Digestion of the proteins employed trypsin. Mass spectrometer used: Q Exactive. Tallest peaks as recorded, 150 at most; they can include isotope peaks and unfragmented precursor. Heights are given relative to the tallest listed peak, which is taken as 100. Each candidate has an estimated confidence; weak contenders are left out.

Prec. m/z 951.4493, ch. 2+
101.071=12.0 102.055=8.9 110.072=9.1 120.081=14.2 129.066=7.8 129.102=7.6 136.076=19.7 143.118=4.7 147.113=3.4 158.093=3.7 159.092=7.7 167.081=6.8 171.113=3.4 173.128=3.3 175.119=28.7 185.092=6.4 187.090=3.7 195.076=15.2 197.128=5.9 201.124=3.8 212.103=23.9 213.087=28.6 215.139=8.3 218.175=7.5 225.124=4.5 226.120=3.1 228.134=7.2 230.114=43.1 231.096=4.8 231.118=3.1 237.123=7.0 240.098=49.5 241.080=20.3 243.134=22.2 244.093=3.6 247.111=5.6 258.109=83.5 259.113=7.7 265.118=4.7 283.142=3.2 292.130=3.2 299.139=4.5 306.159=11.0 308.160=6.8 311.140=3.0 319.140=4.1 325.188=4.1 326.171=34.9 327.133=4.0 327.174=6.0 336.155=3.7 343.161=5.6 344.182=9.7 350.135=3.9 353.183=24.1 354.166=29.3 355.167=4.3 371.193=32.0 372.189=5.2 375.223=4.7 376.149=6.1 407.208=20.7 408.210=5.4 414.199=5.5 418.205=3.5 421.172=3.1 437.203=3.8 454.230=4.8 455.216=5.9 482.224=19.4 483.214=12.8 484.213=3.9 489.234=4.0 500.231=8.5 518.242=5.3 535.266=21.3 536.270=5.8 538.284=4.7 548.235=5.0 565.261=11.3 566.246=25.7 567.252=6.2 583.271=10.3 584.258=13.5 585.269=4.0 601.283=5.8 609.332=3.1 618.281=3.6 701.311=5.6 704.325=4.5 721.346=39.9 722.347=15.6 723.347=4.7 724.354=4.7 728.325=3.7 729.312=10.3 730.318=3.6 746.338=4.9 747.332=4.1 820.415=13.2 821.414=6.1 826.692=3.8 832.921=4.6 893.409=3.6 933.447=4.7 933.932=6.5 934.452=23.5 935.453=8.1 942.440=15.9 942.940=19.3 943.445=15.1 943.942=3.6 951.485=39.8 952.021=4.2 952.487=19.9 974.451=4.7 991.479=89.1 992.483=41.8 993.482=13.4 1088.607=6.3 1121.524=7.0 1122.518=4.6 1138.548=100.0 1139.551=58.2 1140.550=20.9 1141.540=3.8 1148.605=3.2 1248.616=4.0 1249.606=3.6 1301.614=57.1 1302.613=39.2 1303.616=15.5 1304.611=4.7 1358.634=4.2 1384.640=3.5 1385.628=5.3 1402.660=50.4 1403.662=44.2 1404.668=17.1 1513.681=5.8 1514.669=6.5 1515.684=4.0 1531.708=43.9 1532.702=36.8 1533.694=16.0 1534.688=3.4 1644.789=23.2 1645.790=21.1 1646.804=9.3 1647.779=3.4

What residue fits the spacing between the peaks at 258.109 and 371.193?
The separation is 113.084, consistent with leucine or isoleucine (L/I) at residue mass 113.084.

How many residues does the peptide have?
15 residues.

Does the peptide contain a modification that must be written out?
No, nothing to report.

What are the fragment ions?
101.07: a1, 102.06: Imm-E, 120.08: Imm-F, 136.08: Imm-Y, 158.09: y1-NH3, 159.09: Imm-W, 175.12: y1, 213.09: int(ET-H2O), 215.14: int(EI-CO), 225.12: int(EI-H2O), 230.11: a2, 231.10: int(ET), 231.12: a2 M+1, 237.12: int(TY-CO), 240.10: b2-H2O, 241.08: b2-NH3, 243.13: int(EI), 258.11: b2, 259.11: b2 M+1, 265.12: int(TY), 283.14: int(YF-CO), 306.16: y2, 311.14: int(YF), 319.14: int(FGN), 326.17: int(IET-H2O), 327.17: int(IET-H2O) M+1, 344.18: int(IET), 353.18: b3-H2O, 354.17: b3-NH3, 355.17: b3-NH3 M+1, 371.19: b3, 407.21: y3, 408.21: y3 M+1, 482.22: b4-H2O, 483.21: b4-NH3, 484.21: b4-NH3 M+1, 500.23: b4, 518.24: y4-NH3, 535.27: y4, 536.27: y4 M+1, 583.27: b5-H2O, 584.26: b5-NH3, 601.28: b5, 704.33: y5-NH3, 721.35: y5, 722.35: y5 M+1, 723.35: y5 M+2, 746.34: b6-H2O, 820.42: y6, 821.41: y6 M+1, 893.41: b7-H2O, 934.45: y7, 935.45: y7 M+1, 942.44: precursor-H2O++, 942.94: precursor-H2O++ M+1, 943.45: precursor-H2O++ M+2, 943.94: precursor-H2O++ M+3, 974.45: y8-NH3, 991.48: y8, 992.48: y8 M+1, 993.48: y8 M+2, 1121.52: y9-NH3, 1122.52: y9-NH3 M+1, 1138.55: y9, 1139.55: y9 M+1, 1140.55: y9 M+2, 1301.61: y10, 1302.61: y10 M+1, 1303.62: y10 M+2, 1304.61: y10 M+3, 1384.64: y11-H2O, 1385.63: y11-NH3, 1402.66: y11, 1403.66: y11 M+1, 1404.67: y11 M+2, 1513.68: y12-H2O, 1514.67: y12-NH3, 1515.68: y12-NH3 M+1, 1531.71: y12, 1532.70: y12 M+1, 1533.69: y12 M+2, 1534.69: y12 M+3, 1644.79: y13, 1645.79: y13 M+1, 1646.80: y13 M+2

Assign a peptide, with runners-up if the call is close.
QEIETYFGNVWQTMR
Probability correct: 99%

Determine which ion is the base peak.
mz=1138.548; ion=y9; description=the last 9 residues (FGNVWQTMR), charge 1+

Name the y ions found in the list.
y1, y2, y3, y4, y5, y6, y7, y8, y9, y10, y11, y12 and y13.

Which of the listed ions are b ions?
b2, b3, b4 and b5.

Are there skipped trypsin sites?
Count: 0.